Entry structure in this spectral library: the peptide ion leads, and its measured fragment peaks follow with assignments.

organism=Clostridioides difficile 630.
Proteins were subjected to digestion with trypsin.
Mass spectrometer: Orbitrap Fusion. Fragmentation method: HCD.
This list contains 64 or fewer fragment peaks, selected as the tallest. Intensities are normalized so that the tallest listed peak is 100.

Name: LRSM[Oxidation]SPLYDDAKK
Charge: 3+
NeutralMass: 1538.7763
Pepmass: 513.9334
masses: [147.113, 157.135, 160.484, 162.092, 163.051, 173.443, 183.149, 254.151, 275.207, 277.153, 285.109, 319.155, 321.675, 330.678, 335.669, 346.245, 394.125, 461.276, 465.159, 496.286, 507.935, 527.292, 559.267, 563.298, 573.279, 574.274, 576.296, 591.292, 612.829, 613.340, 664.810, 665.302, 714.353, 714.845, 739.362, 748.338, 749.352, 773.436, 801.428, 852.447, 937.741, 1007.439]
heights: [12, 6, 6, 7, 5, 100, 8, 9, 9, 7, 6, 7, 9, 8, 9, 13, 11, 9, 12, 15, 8, 11, 9, 16, 19, 10, 21, 50, 13, 12, 9, 8, 9, 9, 47, 9, 9, 8, 8, 11, 7, 8]
ann: ["y1", null, null, null, null, null, null, null, "y2", "internal LY", null, null, null, null, "b6-18^2", "y3", "internal YDD", "y4", "internal YDDA", null, "p-18^3", "b5-64", "y5-17", "a5", "b5-18", null, "y5", "b5", null, null, null, null, null, null, "y6", null, null, "a7", "b7", "y7", null, null]
Estimated confidence: confident

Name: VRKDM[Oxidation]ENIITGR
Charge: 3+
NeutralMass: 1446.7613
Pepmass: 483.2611
masses: [147.113, 152.462, 158.092, 171.391, 173.129, 173.424, 173.437, 175.119, 187.143, 199.179, 215.114, 232.141, 239.150, 249.160, 291.671, 316.161, 317.536, 324.685, 326.131, 332.181, 333.188, 342.502, 347.188, 356.196, 374.194, 381.702, 387.157, 388.191, 404.697, 413.215, 413.711, 415.151, 427.695, 433.161, 436.700, 445.216, 446.271, 455.758, 456.767, 469.756, 479.243, 487.757, 499.301, 559.356, 569.344, 673.396, 730.338, 775.370, 825.422, 872.398, 889.423, 1085.631, 1253.981]
heights: [4, 3, 7, 4, 8, 4, 57, 18, 5, 5, 7, 7, 6, 5, 13, 14, 5, 4, 4, 4, 74, 5, 9, 5, 7, 7, 8, 11, 21, 11, 6, 17, 6, 12, 9, 11, 100, 10, 5, 6, 10, 15, 10, 37, 6, 17, 5, 11, 10, 8, 12, 6, 6]
ann: [null, null, "y1-17", null, null, null, null, "y1", null, null, "y2-17", "y2", "b2-17", null, null, "y3-17", null, null, null, null, "y3", null, null, null, null, null, null, "b6^2", null, null, null, null, null, null, "b7-17^2", "b7^2", "y4", null, null, null, null, null, "b4", "y5", null, "y6", null, "b6", "b7-64", "b7-17", "b7", null, null]
Estimated confidence: confident

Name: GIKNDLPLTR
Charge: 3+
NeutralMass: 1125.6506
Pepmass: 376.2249
masses: [158.092, 171.111, 173.437, 175.119, 178.274, 183.148, 211.144, 211.180, 239.991, 243.655, 259.139, 276.167, 277.102, 340.159, 341.154, 358.175, 389.250, 464.302, 486.303, 528.276, 1007.022]
heights: [4, 4, 100, 15, 4, 11, 5, 5, 4, 10, 6, 12, 4, 5, 5, 18, 26, 4, 52, 12, 5]
ann: ["y1-17", "b2", null, "y1", null, "internal LP-28", "internal LP", null, null, "y4^2", "y2-17", "y2", null, null, null, null, "y3", null, "y4", "b5", null]
Estimated confidence: confident